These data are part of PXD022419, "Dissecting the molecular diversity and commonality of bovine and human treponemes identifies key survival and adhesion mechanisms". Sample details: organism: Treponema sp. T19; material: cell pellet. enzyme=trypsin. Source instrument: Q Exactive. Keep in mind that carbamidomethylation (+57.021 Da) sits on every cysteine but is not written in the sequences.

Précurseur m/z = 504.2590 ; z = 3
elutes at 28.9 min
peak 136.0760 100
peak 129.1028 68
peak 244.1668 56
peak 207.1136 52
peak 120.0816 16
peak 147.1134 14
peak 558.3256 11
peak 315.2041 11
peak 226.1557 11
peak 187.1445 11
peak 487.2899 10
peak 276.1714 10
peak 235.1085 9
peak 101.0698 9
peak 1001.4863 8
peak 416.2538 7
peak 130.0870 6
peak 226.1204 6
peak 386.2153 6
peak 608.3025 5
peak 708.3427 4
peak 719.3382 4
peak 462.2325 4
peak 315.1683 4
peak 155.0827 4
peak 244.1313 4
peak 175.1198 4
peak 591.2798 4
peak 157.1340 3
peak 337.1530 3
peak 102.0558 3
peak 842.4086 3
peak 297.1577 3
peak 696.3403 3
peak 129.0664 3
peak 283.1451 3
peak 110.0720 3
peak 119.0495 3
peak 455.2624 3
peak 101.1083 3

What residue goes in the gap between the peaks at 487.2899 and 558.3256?
Gap 71.0357: alanine (A), residue mass 71.0371.

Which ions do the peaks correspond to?
147.1134  y1 +K
244.1668  y2 +P
315.2041  y3 +A
416.2538  y4 +T
487.2899  y5 +A
558.3256  y6 +A
1001.4863  y10
235.1085  b2 +AY
696.3403  b6
129.1028  y1-H2O
130.0870  y1-NH3
226.1557  y2-H2O
207.1136  a2
226.1204  AAT-H2O internal
244.1313  AAT internal
276.1714  FK internal
315.1683  KAD internal
101.0698  Imm-Q
101.1083  Imm-K
102.0558  Imm-E
120.0816  Imm-F
136.0760  Imm-Y

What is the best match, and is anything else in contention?
AYFKADEQAATAPK
ID confidence: confident

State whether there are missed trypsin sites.
1; cleavage was missed after K4.

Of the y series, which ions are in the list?
y1, y2, y3, y4, y5, y6 and y10.